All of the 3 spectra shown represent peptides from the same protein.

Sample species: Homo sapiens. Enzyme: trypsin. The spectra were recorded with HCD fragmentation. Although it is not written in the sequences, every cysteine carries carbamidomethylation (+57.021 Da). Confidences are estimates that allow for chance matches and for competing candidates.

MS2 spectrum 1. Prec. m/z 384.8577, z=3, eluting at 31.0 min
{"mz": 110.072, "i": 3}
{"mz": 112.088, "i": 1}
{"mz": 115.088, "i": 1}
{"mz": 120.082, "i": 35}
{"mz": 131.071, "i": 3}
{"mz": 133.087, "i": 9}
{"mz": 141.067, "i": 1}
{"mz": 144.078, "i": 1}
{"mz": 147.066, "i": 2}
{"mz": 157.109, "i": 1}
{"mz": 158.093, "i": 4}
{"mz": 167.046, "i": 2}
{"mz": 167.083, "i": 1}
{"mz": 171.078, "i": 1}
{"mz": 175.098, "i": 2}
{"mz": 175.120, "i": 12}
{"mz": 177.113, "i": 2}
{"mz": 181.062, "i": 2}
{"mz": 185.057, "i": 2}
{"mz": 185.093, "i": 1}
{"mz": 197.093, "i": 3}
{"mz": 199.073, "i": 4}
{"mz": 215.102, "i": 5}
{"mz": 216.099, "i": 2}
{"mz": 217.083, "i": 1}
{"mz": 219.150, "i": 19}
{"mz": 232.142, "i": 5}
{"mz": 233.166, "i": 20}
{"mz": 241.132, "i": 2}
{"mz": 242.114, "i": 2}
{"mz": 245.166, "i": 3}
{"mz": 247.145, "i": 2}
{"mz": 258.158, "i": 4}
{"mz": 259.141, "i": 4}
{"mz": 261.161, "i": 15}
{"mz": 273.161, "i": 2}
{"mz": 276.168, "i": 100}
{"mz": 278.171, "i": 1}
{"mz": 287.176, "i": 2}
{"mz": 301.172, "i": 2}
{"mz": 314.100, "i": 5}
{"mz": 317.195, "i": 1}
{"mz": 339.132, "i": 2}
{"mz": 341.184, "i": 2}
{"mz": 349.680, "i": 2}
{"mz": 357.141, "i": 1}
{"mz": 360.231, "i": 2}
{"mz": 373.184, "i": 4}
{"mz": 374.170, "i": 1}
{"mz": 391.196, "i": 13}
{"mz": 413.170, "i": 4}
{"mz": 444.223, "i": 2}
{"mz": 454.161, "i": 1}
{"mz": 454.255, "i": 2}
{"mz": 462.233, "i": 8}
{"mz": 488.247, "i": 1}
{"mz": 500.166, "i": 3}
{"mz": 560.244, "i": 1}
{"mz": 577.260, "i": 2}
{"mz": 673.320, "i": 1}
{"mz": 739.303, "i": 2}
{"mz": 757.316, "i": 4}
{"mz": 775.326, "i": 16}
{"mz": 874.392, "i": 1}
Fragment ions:
y1 +R: 175.120
y2 +T: 276.168
y3 +D: 391.196
y4 +A: 462.233
y5 +D: 577.260
b2 +LF: 261.161
b3 +V: 360.231
y1-H2O: 157.109
y1-NH3: 158.093
y2-H2O: 258.158
y2-NH3: 259.141
y3-H2O: 373.184
y3-NH3: 374.170
y4-H2O: 444.223
y7-H2O: 775.326
y8-H2O: 874.392
b6-H2O: 673.320
a2: 233.166
internal DT-H2O: 199.073
internal VD: 215.102
internal DT: 217.083
internal FV-CO: 219.150
internal FV: 247.145
Imm-R-NH3: 112.088
Imm-F: 120.082
Interpretation: LFVDTDADTR
Est. probability: 99%
Next best: -

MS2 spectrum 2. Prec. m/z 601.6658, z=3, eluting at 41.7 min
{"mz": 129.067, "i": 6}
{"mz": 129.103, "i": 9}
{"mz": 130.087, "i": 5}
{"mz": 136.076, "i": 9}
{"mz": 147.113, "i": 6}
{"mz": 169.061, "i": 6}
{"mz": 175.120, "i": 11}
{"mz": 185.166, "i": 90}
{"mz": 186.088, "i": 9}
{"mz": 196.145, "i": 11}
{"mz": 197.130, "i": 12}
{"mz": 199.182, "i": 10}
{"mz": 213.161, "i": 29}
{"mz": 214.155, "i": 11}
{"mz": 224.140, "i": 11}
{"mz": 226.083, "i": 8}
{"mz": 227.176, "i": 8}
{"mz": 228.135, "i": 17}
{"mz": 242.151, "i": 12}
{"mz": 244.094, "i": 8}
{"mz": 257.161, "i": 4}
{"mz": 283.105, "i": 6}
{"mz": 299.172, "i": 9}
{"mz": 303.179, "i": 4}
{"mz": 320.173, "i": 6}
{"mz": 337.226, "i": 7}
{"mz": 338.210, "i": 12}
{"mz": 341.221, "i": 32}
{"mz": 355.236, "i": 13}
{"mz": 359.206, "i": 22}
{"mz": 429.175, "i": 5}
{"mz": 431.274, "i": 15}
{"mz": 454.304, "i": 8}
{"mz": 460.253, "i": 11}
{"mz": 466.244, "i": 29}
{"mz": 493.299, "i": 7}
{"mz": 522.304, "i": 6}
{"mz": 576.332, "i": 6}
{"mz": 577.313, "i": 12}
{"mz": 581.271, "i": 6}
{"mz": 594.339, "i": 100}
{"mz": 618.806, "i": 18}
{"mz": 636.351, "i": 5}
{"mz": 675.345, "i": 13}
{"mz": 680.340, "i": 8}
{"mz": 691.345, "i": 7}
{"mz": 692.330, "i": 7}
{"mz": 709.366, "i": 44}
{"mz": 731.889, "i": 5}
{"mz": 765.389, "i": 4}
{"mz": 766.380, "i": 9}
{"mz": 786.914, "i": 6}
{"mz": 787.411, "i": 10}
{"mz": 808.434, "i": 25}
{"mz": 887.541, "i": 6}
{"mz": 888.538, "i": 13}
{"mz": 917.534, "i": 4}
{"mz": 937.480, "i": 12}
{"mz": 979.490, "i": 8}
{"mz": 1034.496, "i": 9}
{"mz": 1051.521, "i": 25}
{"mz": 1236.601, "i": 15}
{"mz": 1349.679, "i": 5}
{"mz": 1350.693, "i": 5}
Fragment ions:
y1 +K: 147.113
y3 +RQ: 431.274
y4 +Y: 594.339
y5 +D: 709.366
y6 +V: 808.434
y7 +E: 937.480
y8 +N: 1051.521
y10 +GQ: 1236.601
y10^2: 618.806
y11 +L: 1349.679
y11^2: 675.345
y12^2 +L: 731.889
b2 +IV: 213.161
b3 +Q: 341.221
b4 +L: 454.304
y1-H2O: 129.103
y1-NH3: 130.087
y2-H2O: 257.161
y4-H2O: 576.332
y4-NH3: 577.313
y8-NH3: 1034.496
y13-H2O^2: 786.914
y13-NH3^2: 787.411
a2: 185.166
internal GQ: 186.088
internal LL-CO: 199.182
internal QL-CO: 214.155
internal NE-H2O: 226.083
internal LL: 227.176
internal VQ: 228.135
internal QL: 242.151
internal NE: 244.094
internal LGQ: 299.172
internal YR: 320.173
internal QLL: 355.236
internal GQNE: 429.175
Imm-Y: 136.076
y11 M+1: 1350.693
Interpretation: IVQLLGQNEVDYRQK
Est. probability: 99%
Next best: -

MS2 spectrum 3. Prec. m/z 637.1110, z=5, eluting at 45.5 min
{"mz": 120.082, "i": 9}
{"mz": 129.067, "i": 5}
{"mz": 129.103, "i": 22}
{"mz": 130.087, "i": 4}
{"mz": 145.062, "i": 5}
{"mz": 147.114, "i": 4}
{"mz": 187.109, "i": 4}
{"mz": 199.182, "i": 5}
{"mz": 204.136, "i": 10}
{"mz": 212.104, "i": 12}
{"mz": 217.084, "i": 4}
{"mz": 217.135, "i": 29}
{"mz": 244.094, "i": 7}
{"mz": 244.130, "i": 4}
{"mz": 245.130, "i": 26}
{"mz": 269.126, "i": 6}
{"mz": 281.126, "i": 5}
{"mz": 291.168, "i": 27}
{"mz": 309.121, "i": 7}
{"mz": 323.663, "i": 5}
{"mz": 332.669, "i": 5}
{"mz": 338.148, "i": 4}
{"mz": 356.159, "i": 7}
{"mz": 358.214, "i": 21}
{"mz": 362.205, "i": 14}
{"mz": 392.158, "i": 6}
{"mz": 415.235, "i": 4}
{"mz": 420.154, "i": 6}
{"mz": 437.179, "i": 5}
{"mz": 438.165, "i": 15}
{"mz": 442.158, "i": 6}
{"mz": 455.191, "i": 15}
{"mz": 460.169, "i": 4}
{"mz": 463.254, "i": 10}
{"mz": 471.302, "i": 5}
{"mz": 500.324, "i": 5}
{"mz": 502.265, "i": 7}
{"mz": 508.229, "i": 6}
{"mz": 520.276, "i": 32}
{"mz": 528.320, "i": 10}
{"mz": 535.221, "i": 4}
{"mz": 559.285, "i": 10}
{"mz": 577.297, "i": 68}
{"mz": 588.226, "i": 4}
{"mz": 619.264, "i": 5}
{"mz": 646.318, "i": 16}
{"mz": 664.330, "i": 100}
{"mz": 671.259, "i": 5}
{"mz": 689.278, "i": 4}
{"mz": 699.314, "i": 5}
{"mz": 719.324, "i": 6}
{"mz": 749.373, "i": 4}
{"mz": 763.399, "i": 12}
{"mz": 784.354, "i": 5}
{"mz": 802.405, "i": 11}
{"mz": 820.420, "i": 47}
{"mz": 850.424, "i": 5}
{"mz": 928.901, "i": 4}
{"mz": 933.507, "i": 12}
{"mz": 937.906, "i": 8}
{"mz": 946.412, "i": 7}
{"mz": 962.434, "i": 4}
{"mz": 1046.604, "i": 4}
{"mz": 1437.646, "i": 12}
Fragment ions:
y1 +K: 147.114
y2 +G: 204.136
y3 +S: 291.168
y4 +A: 362.205
y5 +T: 463.254
y6 +G: 520.276
y7 +G: 577.297
y8 +S: 664.330
y8^2: 332.669
y9 +V: 763.399
y10 +G: 820.420
y11 +I: 933.507
b2 +AG: 129.067
b3 +D: 244.094
b5 +SE: 460.169
b6 +Q: 588.226
b7 +T: 689.278
b13: 1437.646
b13^2: 719.324
b18^2: 946.412
y1-H2O: 129.103
y1-NH3: 130.087
y2-NH3: 187.109
y6-H2O: 502.265
y7-H2O: 559.285
y8-H2O: 646.318
y8-H2O^2: 323.663
y10-H2O: 802.405
b5-H2O: 442.158
b8-H2O: 784.354
b18-NH3^2: 937.906
internal SG: 145.062
internal PN: 212.104
internal SE: 217.084
internal PF-CO: 217.135
internal GVS: 244.130
internal PF: 245.130
internal PNG: 269.126
internal PFL: 358.214
internal PNGGE: 455.191
internal PFLI: 471.302
internal QNHQ: 508.229
internal PFLIG: 528.320
Imm-F: 120.082
Interpretation: AGDSEQTLQNHQQPNGGEPFLIGVSGGTASGK
Est. probability: 99%
Next best: -

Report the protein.
Uridine-cytidine kinase 2 (UCK2, Q9BZX2).

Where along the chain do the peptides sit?
AGDSEQTLQNHQQPNGGEPFLIGVSGGTASGK (2-33), IVQLLGQNEVDYRQK (40-54), LFVDTDADTR (153-162).

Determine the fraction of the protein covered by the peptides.
In residues: 57 of 261, or 22%.